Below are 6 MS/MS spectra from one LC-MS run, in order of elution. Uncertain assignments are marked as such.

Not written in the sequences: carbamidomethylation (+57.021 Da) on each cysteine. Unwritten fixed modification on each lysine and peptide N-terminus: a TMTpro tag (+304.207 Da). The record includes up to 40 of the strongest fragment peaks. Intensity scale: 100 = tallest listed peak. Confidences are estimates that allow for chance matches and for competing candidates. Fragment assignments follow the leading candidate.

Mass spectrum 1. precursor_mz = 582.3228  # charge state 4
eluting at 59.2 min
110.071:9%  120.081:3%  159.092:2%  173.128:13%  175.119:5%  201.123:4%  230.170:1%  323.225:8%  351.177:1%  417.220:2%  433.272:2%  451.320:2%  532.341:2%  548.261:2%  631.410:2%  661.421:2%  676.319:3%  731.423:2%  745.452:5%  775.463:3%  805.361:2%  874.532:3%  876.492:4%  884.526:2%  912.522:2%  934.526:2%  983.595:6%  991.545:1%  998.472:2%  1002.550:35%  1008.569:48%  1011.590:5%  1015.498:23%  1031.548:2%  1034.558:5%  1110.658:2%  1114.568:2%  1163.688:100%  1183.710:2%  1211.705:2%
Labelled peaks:
| m/z | ion |
|---|---|
| 175.119 | y1 +R |
| 417.220 | y3 +QN |
| 548.261 | y4 +M |
| 676.319 | y5 +Q |
| 805.361 | y6 +E |
| 1015.498 | y8 +PL |
| 1114.568 | y9 +V |
| 1211.705 | b9 |
| 998.472 | y8-NH3 |
| 1183.710 | a9 |
| 110.071 | imm H |
Best match: TVVSGLVNHVPLEQMQNR via the M+1 peak
Confidence: high
Theoretical neutral mass: 2324.2595 Da
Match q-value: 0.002
Precursor neutral mass: 2325.262 Da (M+1 peak)

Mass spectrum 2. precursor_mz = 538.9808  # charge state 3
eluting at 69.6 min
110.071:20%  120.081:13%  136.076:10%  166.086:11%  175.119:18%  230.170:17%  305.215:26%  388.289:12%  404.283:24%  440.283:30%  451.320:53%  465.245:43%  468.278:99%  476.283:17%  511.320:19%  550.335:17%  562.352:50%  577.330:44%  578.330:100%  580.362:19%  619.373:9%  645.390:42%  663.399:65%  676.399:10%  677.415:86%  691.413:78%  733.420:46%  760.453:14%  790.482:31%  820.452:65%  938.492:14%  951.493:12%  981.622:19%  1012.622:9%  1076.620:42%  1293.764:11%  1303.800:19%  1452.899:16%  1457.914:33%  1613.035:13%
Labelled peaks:
| m/z | ion |
|---|---|
| 451.320 | y1 +K |
| 580.362 | y2 +E |
| 677.415 | y3 +P |
| 465.245 | b1 +C |
| 578.330 | b2 +I |
| 691.413 | b3 +I |
| 790.482 | b4 +V |
| 562.352 | y2-H2O |
| 760.453 | y4-CH4SO |
| 550.335 | a2 |
| 305.215 | cleaved tag |
Best match: CIIVM[Oxidation]PEK via the M+1 peak
Confidence: very high
Theoretical neutral mass: 1612.9178 Da
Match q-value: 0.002
Organism: Rattus norvegicus
Precursor neutral mass: 1613.921 Da (M+1 peak)

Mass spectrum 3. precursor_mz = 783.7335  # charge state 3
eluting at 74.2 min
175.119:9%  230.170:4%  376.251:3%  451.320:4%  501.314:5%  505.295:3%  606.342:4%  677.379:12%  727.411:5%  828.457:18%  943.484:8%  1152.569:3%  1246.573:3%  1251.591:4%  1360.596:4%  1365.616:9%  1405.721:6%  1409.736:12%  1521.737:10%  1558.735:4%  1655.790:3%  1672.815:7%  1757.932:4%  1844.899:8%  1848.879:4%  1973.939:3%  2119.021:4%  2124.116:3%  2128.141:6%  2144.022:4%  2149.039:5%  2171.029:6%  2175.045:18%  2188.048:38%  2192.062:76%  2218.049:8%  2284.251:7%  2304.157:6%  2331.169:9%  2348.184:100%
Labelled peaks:
| m/z | ion |
|---|---|
| 175.119 | y1 +R |
| 501.314 | y4 +VLN |
| 727.411 | y6 +PE |
| 828.457 | y7 +T |
| 943.484 | y8 +D |
| 1672.815 | y15 |
| 1844.899 | y17 +TA |
| 1973.939 | y18 +E |
| 376.251 | b1 +A |
| 505.295 | b2 +E |
| 606.342 | b3 +T |
| 677.379 | b4 +A |
| 1521.737 | b12 |
| 1848.879 | b15 +TPE |
| 1558.735 | y14-NH3 |
| 1655.790 | y15-NH3 |
Best match: AETAPPPTSIDDTPEVLNR with a sodium ion in place of a proton (+21.982 Da) (unlocalised)
Confidence: high
Organism: Rattus norvegicus
Precursor neutral mass: 2348.179 Da

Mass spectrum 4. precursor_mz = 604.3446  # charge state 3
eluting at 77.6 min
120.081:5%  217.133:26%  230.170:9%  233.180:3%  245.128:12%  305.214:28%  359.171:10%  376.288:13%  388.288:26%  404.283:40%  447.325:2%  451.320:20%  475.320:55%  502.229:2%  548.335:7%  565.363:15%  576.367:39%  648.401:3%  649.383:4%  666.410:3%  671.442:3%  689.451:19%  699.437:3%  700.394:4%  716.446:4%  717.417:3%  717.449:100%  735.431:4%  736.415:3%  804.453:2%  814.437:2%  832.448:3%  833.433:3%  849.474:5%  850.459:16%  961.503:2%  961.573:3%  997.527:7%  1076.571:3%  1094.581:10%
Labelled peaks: none made
Best match: unassigned
Precursor neutral mass: 1810.012 Da

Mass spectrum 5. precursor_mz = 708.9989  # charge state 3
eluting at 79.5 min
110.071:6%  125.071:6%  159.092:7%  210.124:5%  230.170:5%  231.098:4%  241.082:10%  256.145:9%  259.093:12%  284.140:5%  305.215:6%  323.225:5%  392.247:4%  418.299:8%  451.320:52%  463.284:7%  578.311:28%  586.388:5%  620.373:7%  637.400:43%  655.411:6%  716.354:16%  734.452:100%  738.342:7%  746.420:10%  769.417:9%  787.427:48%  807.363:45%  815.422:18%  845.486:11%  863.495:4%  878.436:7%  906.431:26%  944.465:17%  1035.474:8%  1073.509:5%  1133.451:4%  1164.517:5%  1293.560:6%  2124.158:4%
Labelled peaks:
| m/z | ion |
|---|---|
| 451.320 | y1 +K |
| 637.400 | y2 +W |
| 734.452 | y3 +P |
| 863.495 | y4 +E |
| 392.247 | b1 +S |
| 463.284 | b2 +A |
| 578.311 | b3 +D |
| 738.342 | b4 +C |
| 1133.451 | b7 +S[Phospho]VE |
| 620.373 | y2-NH3 |
| 845.486 | y4-H2O |
| 807.363 | b5-H3PO4 |
| 906.431 | b6-H3PO4 |
| 1035.474 | b7-H3PO4 |
| 1164.517 | b8-H3PO4 |
| 1293.560 | b9-H3PO4 |
| 231.098 | internal EE-CO |
| 241.082 | internal EE-H2O |
| 256.145 | internal PW-CO |
| 259.093 | internal EE |
| 284.140 | internal PW |
| 159.092 | imm W |
| 305.215 | cleaved tag |
Best match: SADCS[Phospho]VEEEPWK
Confidence: very high
Theoretical neutral mass: 2123.9732 Da
Error: +0.8 ppm
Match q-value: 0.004
Precursor neutral mass: 2123.975 Da

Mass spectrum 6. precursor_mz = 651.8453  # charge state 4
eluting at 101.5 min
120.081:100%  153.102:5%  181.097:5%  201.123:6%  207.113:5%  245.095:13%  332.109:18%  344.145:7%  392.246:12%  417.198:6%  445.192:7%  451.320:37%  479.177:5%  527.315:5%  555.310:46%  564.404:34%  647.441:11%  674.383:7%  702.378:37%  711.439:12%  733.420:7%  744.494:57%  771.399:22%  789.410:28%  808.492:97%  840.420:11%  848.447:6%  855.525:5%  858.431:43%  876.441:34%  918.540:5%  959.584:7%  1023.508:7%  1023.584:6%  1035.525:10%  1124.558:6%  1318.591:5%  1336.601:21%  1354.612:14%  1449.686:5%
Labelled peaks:
| m/z | ion |
|---|---|
| 451.320 | y1 +K |
| 564.404 | y2 +L |
| 711.439 | y3 +M[Oxidation] |
| 808.492 | y4 +P |
| 1023.584 | y6 +SQ |
| 392.246 | b1 +S |
| 555.310 | b2 +Y |
| 702.378 | b3 +F |
| 789.410 | b4 +S |
| 876.441 | b5 +S |
| 1023.508 | b6 +F |
| 1124.558 | b7 +T |
| 1354.612 | b9 +DD |
| 647.441 | y3-CH4SO |
| 744.494 | y4-CH4SO |
| 959.584 | y6-CH4SO |
| 771.399 | b4-H2O |
| 858.431 | b5-H2O |
| 1336.601 | b9-H2O |
| 1449.686 | b10-H2O |
| 527.315 | a2 |
| 674.383 | a3 |
| 848.447 | a5 |
| 201.123 | internal IS |
| 245.095 | internal PM[Oxidation] |
| 332.109 | internal TDD |
| 344.145 | internal DDI |
| 445.192 | internal TDDI |
| 479.177 | internal FTDD |
| 120.081 | imm F |
Best match: SYFSSFTDDIISQPM[Oxidation]LK via the M+1 peak
Confidence: very high
Theoretical neutral mass: 2602.3486 Da
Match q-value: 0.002
Organism: Rattus norvegicus
Precursor neutral mass: 2603.352 Da (M+1 peak)

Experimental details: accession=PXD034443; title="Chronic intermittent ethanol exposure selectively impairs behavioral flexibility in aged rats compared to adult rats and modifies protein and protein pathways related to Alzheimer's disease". The specimen is from Rattus norvegicus. Sample details: material: hippocampus; time: young adult (8 weeks old at start); tmt mix: ethanol gavage and water gavage rats; fraction: 8. Protease: trypsin. Instrument for these spectra: Q Exactive HF.